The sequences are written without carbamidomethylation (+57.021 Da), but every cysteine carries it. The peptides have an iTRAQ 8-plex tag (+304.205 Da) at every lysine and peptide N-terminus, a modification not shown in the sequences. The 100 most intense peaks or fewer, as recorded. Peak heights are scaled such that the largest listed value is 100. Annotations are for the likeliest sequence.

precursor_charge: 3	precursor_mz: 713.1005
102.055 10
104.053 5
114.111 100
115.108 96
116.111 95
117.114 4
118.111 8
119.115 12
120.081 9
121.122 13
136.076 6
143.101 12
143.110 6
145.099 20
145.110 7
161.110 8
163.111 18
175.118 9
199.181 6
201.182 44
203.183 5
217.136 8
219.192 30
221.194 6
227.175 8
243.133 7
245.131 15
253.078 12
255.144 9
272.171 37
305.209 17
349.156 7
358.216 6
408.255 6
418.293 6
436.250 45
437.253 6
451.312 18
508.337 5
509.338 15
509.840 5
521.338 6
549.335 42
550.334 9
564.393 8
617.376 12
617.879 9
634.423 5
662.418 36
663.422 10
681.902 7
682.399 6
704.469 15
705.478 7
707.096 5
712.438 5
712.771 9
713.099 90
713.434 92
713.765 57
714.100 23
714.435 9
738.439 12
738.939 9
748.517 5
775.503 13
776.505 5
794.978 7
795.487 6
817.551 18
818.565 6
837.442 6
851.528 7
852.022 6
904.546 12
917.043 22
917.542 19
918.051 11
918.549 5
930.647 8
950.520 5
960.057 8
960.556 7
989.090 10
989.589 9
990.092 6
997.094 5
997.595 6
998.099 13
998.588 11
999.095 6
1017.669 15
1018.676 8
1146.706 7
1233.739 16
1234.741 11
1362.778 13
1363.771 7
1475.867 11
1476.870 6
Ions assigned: 102.055 = immonium E, 104.053 = immonium M, 114.111 = tag reporter, 115.108 = tag reporter, 116.111 = tag reporter, 117.114 = tag reporter, 118.111 = tag reporter, 119.115 = tag reporter, 121.122 = tag reporter, 175.118 = y1+, 199.181 = internal LI-CO, 227.175 = internal LI, 243.133 = internal LE, 255.144 = y2-NH3+, 272.171 = y2+, 305.209 = whole tag, 408.255 = a1+, 436.250 = b1+, 437.253 = b1+ isotope, 509.338 = y6++, 509.840 = y6++ isotope, 521.338 = a2+, 549.335 = b2+, 550.334 = b2+ isotope, 617.376 = y8++, 617.879 = y8++ isotope, 634.423 = a3+, 662.418 = b3+, 663.422 = b3+ isotope, 681.902 = y9++, 682.399 = y9++ isotope, 704.469 = y3+, 705.478 = y3+ isotope, 707.096 = p-H2O+++, 713.099 = p+++, 713.434 = p+++ isotope, 713.765 = p+++ 2nd isotope, 714.100 = p+++ 3rd isotope, 738.439 = y10++, 738.939 = y10++ isotope, 775.503 = b4+, 776.505 = b4+ isotope, 794.978 = y11++, 817.551 = y4+, 851.528 = y12++, 852.022 = y12++ isotope, 904.546 = b5+, 930.647 = y5+, 1017.669 = y6+, 1018.676 = y6+ isotope, 1146.706 = y7+, 1233.739 = y8+, 1234.741 = y8+ isotope, 1362.778 = y9+, 1363.771 = y9+ isotope, 1475.867 = y10+, 1476.870 = y10+ isotope
Likeliest peptide: MLILESESLLKPR (prob. 0.99)
Molecular formula: C82[13C]14H169N23[15N]2O26S | Calculated mass: 2136.2802 Da | Intensity explained: 72% | Backbone bonds with an ion: 12 of 12 | Organism: Penaeus vannamei | Residues the ladder does not order: none

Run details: The specimen is from Penaeus vannamei. Sample conditions: material: hepatopancreas; treatment: white spot syndrome virus infection; time: 12 h post infection. Proteolysis was carried out with trypsin. Spectra were acquired on Q Exactive HF.